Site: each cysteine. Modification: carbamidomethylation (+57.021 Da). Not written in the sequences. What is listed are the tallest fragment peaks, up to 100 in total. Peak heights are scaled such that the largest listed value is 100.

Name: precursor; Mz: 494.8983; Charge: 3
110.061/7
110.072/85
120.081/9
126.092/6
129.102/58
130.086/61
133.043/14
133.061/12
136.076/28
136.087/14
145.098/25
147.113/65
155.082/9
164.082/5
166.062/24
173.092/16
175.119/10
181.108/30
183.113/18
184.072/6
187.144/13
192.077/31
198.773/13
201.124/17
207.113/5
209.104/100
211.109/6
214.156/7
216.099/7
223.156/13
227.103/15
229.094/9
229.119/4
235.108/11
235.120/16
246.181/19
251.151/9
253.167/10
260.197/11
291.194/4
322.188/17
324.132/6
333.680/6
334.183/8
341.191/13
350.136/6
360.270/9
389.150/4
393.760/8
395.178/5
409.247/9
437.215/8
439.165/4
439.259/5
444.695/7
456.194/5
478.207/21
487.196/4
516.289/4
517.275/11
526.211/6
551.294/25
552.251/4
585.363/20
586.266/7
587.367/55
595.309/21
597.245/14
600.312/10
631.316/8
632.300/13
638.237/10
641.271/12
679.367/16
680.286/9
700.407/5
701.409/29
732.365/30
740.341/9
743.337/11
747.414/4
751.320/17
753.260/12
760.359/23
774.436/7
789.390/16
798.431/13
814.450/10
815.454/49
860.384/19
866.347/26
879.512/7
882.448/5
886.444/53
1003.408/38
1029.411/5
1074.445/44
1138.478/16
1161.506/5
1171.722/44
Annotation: 147.113 -> y1; 246.181 -> y2; 409.247 -> y3; 595.309 -> y5; 732.365 -> y6; 789.390 -> y7; 886.444 -> y8; 1161.506 -> y10; 209.104 -> b2; 322.188 -> b3; 437.215 -> b4; 597.245 -> b5; 751.320 -> b7; 444.695 -> b8²⁺; 1074.445 -> b10; 129.102 -> y1-H2O; 130.086 -> y1-NH3; 181.108 -> a2; 324.132 -> HAD internal; 350.136 -> ADY internal; 389.150 -> IDC internal; 478.207 -> PGHAD internal; 487.196 -> HADY internal; 526.211 -> HIDC internal; 641.271 -> PGHADY internal; 110.072 -> H immonium; 133.043 -> C(cam) immonium; 136.076 -> Y immonium
Top candidate: AHIDCPGHADYVK
Reliability: confident, 99%
Modifications: only the fixed ones
Theoretical neutral mass: 1481.6721 Da
Intensity explained: 44%
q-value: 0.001
Precursor neutral mass: 1481.673 Da
Peptide ends: one end was not made by the enzyme
Order not fixed by the main ion series: A1-H2, A9-D10

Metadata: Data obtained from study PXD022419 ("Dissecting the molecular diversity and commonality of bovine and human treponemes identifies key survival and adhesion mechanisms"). Conditions of this sample: organism: Treponema phagedenis; material: cell pellet. enzyme=trypsin. Spectra were acquired on Q Exactive.